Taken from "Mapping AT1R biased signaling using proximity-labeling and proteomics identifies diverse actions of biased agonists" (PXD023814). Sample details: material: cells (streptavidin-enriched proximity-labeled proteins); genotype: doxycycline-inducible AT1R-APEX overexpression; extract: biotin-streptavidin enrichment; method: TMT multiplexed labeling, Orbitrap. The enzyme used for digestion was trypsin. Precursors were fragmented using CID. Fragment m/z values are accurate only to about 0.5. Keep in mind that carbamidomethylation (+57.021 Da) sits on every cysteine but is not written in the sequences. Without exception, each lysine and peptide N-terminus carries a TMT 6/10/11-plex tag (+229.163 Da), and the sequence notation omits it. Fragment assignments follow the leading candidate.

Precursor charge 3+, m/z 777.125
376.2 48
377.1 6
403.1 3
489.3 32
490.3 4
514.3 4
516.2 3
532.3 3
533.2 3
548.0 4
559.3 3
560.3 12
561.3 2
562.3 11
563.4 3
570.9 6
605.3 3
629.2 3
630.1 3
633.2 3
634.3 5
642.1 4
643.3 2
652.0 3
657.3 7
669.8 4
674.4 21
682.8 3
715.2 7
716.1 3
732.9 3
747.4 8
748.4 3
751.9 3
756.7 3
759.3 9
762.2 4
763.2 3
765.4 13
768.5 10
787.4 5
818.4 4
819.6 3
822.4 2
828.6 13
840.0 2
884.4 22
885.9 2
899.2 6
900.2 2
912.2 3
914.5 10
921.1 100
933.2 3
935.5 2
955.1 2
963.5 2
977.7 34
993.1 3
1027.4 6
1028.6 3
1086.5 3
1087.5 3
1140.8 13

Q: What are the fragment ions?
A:
376.2	y1
489.3	y2
560.3	y3
674.4	y4
787.4	y5
652.0	y9++
765.4	y11++
914.5	b7
1140.8	b9
828.6	b13++
921.1	b15++
977.7	b16++
657.3	y4-NH3
562.3	b9-H2O++ or b9-NH3++
377.1	y1 M+1
490.3	y2 M+1
561.3	y3 M+1

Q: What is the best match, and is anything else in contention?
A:
1. TGLENGILLCELLNAIK	99%

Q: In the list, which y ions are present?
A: y1, y2, y3, y4, y5, y9 and y11.

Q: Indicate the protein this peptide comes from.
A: LIM and calponin homology domains-containing protein 1 (LIMCH1, Q9UPQ0), residues 46 to 62.

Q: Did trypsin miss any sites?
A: No, none.

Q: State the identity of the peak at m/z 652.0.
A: mz=652.0; ion=y9++; description=the last 9 residues (LCELLNAIK), charge 2+